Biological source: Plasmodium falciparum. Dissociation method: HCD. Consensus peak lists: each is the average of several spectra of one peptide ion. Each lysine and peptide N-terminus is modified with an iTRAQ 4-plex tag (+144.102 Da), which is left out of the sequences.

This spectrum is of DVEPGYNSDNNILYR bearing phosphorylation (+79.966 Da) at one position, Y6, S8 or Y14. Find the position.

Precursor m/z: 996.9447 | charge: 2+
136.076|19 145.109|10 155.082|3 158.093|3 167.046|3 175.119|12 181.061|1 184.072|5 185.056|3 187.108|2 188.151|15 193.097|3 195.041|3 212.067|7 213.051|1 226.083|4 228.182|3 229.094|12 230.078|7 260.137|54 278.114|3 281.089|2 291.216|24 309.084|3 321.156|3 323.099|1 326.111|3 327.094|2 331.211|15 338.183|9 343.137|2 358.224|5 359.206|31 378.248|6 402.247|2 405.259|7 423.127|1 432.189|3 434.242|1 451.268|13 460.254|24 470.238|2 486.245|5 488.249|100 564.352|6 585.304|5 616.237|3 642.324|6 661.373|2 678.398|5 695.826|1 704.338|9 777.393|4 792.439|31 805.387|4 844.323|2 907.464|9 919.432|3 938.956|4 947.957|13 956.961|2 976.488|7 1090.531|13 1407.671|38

Site = S8; peptide = DVEPGYNS[+79.9663]DNNILYR. There is a fit between b(6) at 805.387 and b(7) at 919.432 and S8, and none between b(6) at 805.387 and b(7) at 919.432 and Y6. With the modification on S8 there is a fit to y(2) at 338.183, y(3) at 451.268 and y(6) at 792.439; with it on Y14 there is not.

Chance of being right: 99%
What each peak is: 136.08 [immonium Y]; 145.11 [tag ion]; 155.08 [PG internal]; 158.09 [y(1)-NH3]; 175.12 [y(1)]; 229.09 [NN internal]; 230.08 [DN internal]; 260.14 [b(1)]; 278.11 [YN internal]; 321.16 [y(2)-NH3]; 331.21 [a(2)]; 338.18 [y(2)]; 359.21 [b(2)]; 432.19 [PGYN internal]; 434.24 [y(3)-NH3]; 451.27 [y(3)]; 460.25 [a(3)]; 470.24 [b(3)-H2O]; 488.25 [b(3)]; 564.35 [y(4)]; 585.30 [b(4)]; 642.32 [b(5)]; 661.37 [y(5)-NH3]; 678.40 [y(5)]; 704.34 [y(12)-H3PO4²⁺]; 777.39 [a(6)]; 792.44 [y(6)]; 805.39 [b(6)]; 907.46 [y(7)]; 919.43 [b(7)]; 947.96 [p-H3PO4²⁺]; 976.49 [y(8)-H3PO4]; 1090.53 [y(9)-H3PO4]; 1407.67 [y(12)-H3PO4]